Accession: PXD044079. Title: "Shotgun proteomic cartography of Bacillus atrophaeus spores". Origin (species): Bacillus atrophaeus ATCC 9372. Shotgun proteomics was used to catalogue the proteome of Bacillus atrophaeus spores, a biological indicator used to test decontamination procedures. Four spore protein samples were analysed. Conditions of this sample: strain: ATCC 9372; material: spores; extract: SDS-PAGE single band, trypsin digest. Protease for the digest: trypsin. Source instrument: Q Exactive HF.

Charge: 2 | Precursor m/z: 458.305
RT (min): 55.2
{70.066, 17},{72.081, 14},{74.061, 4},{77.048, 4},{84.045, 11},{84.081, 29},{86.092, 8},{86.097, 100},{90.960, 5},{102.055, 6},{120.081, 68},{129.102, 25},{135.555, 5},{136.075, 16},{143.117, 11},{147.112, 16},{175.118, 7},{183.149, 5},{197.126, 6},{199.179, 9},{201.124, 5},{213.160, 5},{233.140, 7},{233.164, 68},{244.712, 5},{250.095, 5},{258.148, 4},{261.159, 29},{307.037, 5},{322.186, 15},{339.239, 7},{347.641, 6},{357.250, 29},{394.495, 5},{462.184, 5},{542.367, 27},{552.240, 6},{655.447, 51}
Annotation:
| m/z | ion |
|---|---|
| 86.097 | L/I immonium |
| 233.164 | a2 |
| 120.081 | F immonium |
| 655.447 | y6 |
| 357.250 | y3 |
| 261.159 | b2 |
| 84.081 | K-NH3 immonium |
| 542.367 | y5 |
| 129.102 | y1-H2O |
| 70.066 | P immonium |
| 147.112 | y1 |
| 339.239 | y3-H2O |
Candidate: FLIGKPLK (0.95)
Elemental formula: C46H78N10O9 | Calculated monoisotopic mass: 914.5953 Da | Explained intensity: 72% | Backbone bonds with an ion: 4 of 7 | Neutral mass: 914.595 Da